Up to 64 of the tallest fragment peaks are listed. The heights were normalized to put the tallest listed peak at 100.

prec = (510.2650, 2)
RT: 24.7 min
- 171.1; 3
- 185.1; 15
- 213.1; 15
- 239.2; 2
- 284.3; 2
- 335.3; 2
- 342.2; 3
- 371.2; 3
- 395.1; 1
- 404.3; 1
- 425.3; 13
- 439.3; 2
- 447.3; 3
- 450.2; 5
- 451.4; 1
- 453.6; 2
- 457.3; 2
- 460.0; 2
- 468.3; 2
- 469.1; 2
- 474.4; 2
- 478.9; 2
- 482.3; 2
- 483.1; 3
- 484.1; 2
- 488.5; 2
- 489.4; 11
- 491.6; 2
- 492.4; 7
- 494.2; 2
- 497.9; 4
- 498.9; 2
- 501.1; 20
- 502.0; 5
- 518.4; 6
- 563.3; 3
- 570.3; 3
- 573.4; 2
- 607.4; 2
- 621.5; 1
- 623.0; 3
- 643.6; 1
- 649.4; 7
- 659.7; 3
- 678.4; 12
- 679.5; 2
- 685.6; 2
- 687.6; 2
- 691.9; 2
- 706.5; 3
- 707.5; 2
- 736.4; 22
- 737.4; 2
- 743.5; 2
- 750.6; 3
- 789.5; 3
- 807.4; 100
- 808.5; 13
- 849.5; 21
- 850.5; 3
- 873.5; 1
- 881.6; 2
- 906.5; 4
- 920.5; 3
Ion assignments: 335.3: y3+ +STK; 450.2: y4+ +D; 563.3: y5+ +I; 678.4: y6+ +D; 807.4: y7+ +E; 906.5: y8+ +V; 213.1: b2+ +LV; 342.2: b3+ +E; 457.3: b4+ +D; 570.3: b5+ +I; 873.5: b8+ +DST; 789.5: y7-H2O+; 185.1: a2+; 501.1: parent-H2O++; 679.5: y6+ isotope; 808.5: y7+ isotope
Peptide call: LVEDIDSTK
Chance of being right: 99%
Formula: C43H74N10O18 | Theoretical neutral mass: 1018.5183 Da | Precursor mass error: -2.8 ppm | Backbone bonds with an ion: 7 of 8 | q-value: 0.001 | Residues the ladder does not order: S7-T8

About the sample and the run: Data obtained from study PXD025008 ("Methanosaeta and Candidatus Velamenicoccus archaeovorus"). Cleavage enzyme: trypsin. Recorded with CID fragmentation (instrument: LTQ Orbitrap Velos). MS2 resolution: low (0.5 m/z tolerance).